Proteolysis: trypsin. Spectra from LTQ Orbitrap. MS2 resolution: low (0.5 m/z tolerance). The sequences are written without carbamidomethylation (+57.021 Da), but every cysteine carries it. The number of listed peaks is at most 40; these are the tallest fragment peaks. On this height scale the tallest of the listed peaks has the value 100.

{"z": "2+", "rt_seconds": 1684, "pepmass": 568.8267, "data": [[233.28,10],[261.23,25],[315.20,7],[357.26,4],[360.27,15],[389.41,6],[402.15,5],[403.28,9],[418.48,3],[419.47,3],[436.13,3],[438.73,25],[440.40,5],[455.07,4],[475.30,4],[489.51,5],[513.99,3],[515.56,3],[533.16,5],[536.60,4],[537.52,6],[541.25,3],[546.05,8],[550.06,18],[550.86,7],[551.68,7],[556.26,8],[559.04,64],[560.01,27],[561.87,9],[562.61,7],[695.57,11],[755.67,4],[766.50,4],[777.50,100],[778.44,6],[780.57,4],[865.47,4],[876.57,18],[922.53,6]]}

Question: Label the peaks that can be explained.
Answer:
- y3 +PLK, 357.26
- y7, 777.50
- y7^2, 389.41
- y8 +V, 876.57
- y8^2, 438.73
- b2 +IF, 261.23
- b3 +V, 360.27
- b7, 780.57
- a2, 233.28
- y7 isotope, 778.44

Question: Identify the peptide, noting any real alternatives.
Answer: IFVPEGHPLK
ID confidence: 99%